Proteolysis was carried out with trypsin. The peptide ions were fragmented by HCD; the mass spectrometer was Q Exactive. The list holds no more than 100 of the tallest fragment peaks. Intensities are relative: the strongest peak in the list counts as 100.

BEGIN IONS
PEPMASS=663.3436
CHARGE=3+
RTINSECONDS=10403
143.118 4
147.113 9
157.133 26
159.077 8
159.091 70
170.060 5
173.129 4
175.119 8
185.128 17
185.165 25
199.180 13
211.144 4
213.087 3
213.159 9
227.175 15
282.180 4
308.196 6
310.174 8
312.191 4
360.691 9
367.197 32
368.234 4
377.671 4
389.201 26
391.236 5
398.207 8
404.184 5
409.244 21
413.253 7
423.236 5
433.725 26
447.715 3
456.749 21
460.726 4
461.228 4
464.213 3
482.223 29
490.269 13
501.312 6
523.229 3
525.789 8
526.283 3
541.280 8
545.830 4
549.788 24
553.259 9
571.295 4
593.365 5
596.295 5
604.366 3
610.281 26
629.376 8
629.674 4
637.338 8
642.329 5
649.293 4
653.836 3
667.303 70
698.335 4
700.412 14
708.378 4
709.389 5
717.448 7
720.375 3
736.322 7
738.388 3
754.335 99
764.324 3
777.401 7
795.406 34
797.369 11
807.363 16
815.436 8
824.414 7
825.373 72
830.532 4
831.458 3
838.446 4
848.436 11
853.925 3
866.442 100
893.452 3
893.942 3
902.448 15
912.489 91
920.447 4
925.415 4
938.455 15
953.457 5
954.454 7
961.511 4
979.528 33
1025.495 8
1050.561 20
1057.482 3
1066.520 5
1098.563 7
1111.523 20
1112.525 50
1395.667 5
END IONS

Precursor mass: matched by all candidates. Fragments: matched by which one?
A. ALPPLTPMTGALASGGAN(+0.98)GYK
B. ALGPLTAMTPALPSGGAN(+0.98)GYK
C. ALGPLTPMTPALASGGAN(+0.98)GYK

The answer is A. The b and y ion matches total 21 for A, 11 for B and 15 for C.

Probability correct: 99%
Ion assignments: y1 (147.113), a2 (157.133), b2 (185.128), b3 (282.180), internal LPP (308.196), y2 (310.174), internal PLT (312.191), y3 (367.197), y8^2 (377.671), y9-18^2 (404.184), internal PPLT (409.244), y10-18^2 (460.726), y10-18^2 13C (461.228), y4-18 (464.213), y4 (482.223), y5 (553.259), b6 (593.365), y6 (610.281), internal PPLTPM (637.338), y7 (667.303), y15^2 (698.335), y8-18 (736.322), y8 (754.335), y9-18 (807.363), y9 (825.373), y18^2 (853.925), y19-18^2 (893.452), y19-17^2 (893.942), y19^2 (902.448), y10-18 (920.447), y10 (938.455), b10-18 (961.511), b10 (979.528), b11 (1050.561), y12 (1066.520), y15 (1395.667)